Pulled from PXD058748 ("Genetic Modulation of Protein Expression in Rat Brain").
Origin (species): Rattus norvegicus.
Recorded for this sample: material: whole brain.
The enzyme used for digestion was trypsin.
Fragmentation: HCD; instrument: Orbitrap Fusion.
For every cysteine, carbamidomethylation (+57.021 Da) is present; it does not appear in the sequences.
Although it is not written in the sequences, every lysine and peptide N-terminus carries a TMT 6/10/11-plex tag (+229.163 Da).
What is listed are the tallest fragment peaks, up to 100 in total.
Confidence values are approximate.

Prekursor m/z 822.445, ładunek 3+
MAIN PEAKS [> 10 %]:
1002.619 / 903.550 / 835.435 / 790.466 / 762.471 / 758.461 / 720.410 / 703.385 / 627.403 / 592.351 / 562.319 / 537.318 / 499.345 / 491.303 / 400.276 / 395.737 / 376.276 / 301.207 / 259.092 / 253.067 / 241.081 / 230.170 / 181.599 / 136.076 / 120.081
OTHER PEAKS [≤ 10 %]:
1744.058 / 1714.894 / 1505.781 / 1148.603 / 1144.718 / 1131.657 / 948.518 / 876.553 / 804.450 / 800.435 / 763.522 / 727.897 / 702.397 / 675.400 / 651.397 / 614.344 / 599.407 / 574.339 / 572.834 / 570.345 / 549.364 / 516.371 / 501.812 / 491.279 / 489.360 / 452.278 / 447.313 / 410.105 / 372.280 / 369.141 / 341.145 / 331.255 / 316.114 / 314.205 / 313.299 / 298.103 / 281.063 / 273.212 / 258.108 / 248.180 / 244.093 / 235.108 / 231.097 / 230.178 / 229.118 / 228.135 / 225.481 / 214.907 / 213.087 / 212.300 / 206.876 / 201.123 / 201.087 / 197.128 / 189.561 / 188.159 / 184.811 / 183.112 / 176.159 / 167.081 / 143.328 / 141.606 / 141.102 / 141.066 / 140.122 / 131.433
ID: AVVQYLVEEGAEIDQTDK (prob. 99%)
Modifications: only the fixed ones
Monoisotopic mass: 2464.3103 Da
Protein match: Protein TANC1 (Tanc1, Q6F6B3)
Protein positions: 1182-1199
Species: Rattus norvegicus
Ion assignments:
376.276,y1
491.303,y2
592.351,y3
720.410,y4
835.435,y5
948.518,y6
1148.603,y8
301.207,b1
400.276,b2
499.345,b3
627.403,b4
790.466,b5
903.550,b6
1002.619,b7
1131.657,b8
574.339,y3-H2O
702.397,y4-H2O
703.385,y4-NH3
273.212,a1
372.280,a2
599.407,a4
762.471,a5
201.087,int. AE
201.123,int. VE-CO
228.135,int. VQ
229.118,int. VE
231.097,int. EE-CO
241.081,int. EE-H2O
244.093,int. DQ
258.108,int. EGA
259.092,int. EE
298.103,int. EEG-H2O
316.114,int. EEG
136.076,imm Y
230.170,intact tag